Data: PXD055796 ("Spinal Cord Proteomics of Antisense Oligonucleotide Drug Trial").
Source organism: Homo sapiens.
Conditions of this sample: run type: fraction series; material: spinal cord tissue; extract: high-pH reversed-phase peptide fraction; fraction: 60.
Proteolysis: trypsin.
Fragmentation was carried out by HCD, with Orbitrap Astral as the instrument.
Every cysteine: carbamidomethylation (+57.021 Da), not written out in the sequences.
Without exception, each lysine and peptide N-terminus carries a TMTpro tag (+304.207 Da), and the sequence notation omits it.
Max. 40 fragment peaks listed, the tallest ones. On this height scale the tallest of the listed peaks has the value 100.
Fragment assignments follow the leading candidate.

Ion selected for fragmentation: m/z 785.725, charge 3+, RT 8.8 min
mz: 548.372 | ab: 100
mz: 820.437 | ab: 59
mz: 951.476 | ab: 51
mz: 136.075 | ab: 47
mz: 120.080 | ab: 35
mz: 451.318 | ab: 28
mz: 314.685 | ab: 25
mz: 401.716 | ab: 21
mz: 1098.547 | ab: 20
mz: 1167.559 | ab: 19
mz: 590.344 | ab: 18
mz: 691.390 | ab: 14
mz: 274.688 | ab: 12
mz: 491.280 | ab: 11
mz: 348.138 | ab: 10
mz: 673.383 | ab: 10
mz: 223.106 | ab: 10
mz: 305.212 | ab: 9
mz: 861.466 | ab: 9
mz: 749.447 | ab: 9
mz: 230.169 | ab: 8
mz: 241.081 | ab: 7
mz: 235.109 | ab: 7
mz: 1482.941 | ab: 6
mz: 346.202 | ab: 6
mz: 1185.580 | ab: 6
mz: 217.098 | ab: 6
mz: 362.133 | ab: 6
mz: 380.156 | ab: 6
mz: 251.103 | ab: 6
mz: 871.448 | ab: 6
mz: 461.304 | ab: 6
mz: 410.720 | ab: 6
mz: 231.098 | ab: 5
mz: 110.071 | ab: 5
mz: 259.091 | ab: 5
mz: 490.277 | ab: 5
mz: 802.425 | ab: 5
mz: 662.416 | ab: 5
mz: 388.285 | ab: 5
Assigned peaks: 451.32 y1 +K, 548.37 y2 +P, 274.69 y2^2, 662.42 y3 +N, 749.45 y4 +S, 491.28 b2 +GE, 590.34 b3 +V, 691.39 b4 +T, 820.44 b5 +E, 951.48 b6 +M, 1098.55 b7 +F, 1185.58 b8 +S, 861.47 y5-17, 673.38 b4-18, 802.43 b5-18, 1167.56 b8-18, 217.10 internal FS-18, 223.11 internal SY-28, 231.10 internal TE, 235.11 internal FS, 241.08 internal EE-18, 251.10 internal SY, 259.09 internal EE, 120.08 immonium F, 136.08 immonium Y, 305.21 cleaved tag
What it could be:
- GEVTEMFSYEESNPK (prob. 99%)
Modifications: only the fixed ones; Molecular formula: C91[13C]14H161N19[15N]4O35S; Explained intensity: 81%; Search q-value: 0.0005; Protein match: Signal peptide peptidase (HM13, Q8TCT9); Position in protein: 338-352; Organism: Homo sapiens; Observed mass: 2354.153 Da; Residues the ladder does not order: G1-E2, Y9-E11